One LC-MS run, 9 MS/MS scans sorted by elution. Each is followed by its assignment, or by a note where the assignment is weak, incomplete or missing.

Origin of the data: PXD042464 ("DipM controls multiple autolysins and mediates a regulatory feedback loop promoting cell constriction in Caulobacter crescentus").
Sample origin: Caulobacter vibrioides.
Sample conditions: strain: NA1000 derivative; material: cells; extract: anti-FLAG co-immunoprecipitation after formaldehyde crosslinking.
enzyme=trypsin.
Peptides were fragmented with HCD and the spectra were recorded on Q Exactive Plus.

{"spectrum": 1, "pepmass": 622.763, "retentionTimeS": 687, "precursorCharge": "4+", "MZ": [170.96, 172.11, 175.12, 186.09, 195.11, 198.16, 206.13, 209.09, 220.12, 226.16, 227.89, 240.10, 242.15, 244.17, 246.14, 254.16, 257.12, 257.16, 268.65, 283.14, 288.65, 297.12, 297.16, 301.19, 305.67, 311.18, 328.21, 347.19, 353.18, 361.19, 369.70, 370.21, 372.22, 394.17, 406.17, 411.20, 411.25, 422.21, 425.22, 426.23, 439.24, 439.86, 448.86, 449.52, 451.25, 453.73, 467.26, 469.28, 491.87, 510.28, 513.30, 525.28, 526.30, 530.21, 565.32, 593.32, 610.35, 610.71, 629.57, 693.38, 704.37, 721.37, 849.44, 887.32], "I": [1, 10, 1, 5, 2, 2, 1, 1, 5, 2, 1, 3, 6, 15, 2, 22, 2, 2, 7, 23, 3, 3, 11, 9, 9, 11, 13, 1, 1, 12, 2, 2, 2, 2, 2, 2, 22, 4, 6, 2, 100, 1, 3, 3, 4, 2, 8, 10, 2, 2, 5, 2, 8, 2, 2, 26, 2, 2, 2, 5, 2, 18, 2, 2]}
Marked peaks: no ion series assigned
Best match: no peptide assigned
Neutral mass: 2487.023 Da

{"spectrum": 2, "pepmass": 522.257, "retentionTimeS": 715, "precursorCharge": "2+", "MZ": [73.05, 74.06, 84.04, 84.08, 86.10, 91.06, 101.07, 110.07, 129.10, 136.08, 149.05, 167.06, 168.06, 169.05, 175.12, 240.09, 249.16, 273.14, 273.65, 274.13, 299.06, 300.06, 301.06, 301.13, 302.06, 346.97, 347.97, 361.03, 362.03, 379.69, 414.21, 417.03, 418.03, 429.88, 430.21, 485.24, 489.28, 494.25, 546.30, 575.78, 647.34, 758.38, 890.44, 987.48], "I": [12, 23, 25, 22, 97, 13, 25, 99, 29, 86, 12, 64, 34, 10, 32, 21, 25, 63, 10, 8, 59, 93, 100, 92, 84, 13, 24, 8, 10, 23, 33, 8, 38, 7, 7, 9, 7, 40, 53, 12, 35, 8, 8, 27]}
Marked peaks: no ion series assigned
Best match: unknown
Neutral mass: 1042.499 Da

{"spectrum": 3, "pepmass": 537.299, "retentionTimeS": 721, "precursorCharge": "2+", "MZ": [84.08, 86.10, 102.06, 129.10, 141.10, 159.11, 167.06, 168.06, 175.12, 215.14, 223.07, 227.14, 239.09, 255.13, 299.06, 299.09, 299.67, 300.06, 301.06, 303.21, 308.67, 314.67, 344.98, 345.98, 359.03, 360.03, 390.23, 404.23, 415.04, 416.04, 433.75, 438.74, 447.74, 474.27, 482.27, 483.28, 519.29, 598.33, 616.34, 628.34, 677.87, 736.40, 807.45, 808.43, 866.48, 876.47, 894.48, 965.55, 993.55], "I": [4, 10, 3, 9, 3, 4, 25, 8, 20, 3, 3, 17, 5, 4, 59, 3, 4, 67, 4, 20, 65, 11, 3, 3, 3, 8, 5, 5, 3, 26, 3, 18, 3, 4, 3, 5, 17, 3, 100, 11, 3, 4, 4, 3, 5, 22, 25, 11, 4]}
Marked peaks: no ion series assigned
Best match: no peptide assigned
Neutral mass: 1072.583 Da

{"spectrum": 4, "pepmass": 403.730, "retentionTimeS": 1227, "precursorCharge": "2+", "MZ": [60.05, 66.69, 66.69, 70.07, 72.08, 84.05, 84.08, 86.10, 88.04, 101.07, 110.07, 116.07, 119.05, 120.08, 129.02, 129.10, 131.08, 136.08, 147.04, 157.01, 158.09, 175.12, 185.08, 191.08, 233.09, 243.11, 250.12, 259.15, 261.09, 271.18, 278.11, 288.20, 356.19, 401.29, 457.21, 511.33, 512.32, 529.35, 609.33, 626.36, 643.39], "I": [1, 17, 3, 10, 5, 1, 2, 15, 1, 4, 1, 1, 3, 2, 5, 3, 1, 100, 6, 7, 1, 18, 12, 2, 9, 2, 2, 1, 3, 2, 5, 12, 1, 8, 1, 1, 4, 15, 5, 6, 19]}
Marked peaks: {"L/I immonium": 86.10, "Y immonium": 136.08, "y1-NH3": 158.09, "y1": 175.12, "y2-NH3": 271.18, "y2": 288.20, "AIGN internal": 356.19, "y6-NH3": 626.36, "y6": 643.39}
Best match: YAIGNLR
Certainty: 25%
Neutral mass: 805.445 Da

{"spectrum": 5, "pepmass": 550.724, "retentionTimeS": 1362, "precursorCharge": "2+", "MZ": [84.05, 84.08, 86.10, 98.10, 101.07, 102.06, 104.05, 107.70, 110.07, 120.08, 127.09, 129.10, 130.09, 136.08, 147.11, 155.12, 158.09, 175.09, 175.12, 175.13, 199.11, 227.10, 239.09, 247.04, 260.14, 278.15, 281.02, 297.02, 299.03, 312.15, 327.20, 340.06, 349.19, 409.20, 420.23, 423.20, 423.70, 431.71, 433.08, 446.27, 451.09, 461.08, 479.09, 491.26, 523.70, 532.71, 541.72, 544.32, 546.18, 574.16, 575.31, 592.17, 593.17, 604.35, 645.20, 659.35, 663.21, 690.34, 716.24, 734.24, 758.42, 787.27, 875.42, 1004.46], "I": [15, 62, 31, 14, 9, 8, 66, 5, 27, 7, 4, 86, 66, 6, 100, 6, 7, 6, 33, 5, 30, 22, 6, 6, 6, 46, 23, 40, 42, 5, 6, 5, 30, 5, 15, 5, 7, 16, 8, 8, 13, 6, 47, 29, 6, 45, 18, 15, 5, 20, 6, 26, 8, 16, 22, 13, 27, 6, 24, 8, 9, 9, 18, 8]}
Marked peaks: no ion series assigned
Best match: unassigned
Neutral mass: 1099.433 Da

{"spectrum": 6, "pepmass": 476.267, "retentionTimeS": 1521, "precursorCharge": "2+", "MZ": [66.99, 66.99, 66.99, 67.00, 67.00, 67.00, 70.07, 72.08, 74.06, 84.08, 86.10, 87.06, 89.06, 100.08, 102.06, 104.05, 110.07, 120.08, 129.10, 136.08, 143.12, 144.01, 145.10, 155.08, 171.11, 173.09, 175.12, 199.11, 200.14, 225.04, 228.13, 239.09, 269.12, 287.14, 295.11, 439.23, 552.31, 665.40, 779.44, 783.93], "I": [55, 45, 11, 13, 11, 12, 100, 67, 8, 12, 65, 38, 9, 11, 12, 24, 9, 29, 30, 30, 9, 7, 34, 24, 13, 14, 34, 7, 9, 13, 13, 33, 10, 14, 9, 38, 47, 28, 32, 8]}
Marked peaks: {"T immonium": 74.06, "L/I immonium": 86.10, "a2": 87.06, "Y immonium": 136.08, "y1": 175.12, "b4-H2O": 269.12, "b4": 287.14, "y4": 552.31, "y5": 665.40}
Best match: GGATITLYR
Certainty: 65%
Neutral mass: 950.519 Da

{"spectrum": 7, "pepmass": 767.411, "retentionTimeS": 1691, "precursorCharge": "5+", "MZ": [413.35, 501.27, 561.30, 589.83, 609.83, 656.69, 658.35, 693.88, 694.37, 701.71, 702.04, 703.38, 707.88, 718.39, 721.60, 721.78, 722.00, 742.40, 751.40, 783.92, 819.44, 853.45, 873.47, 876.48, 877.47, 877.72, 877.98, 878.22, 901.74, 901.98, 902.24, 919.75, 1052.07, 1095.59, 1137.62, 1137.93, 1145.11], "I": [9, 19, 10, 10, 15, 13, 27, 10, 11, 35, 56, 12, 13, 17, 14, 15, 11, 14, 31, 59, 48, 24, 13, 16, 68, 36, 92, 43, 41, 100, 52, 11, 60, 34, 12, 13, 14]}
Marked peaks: no ion series assigned
Best match: no peptide assigned
Neutral mass: 3832.019 Da

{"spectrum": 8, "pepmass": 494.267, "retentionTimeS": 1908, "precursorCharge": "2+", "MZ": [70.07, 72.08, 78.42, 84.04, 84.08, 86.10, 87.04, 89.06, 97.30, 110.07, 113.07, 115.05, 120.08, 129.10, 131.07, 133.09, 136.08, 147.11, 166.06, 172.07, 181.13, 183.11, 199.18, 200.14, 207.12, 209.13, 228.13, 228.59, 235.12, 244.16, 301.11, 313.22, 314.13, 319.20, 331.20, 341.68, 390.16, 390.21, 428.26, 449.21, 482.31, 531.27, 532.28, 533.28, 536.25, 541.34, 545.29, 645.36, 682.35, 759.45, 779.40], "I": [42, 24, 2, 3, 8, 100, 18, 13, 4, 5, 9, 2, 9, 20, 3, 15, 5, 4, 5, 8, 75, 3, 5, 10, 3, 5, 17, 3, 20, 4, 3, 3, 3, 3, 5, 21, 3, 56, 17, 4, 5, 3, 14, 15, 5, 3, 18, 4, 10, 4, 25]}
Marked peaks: no ion series assigned
Best match: unknown
Neutral mass: 986.519 Da

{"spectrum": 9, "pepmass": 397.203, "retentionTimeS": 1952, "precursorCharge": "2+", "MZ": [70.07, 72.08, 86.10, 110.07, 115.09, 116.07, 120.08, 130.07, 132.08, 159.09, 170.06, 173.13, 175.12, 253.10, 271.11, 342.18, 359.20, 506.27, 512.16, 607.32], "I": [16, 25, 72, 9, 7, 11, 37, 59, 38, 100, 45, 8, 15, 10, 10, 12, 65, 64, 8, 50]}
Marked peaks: no ion series assigned
Best match: not identified
Neutral mass: 792.391 Da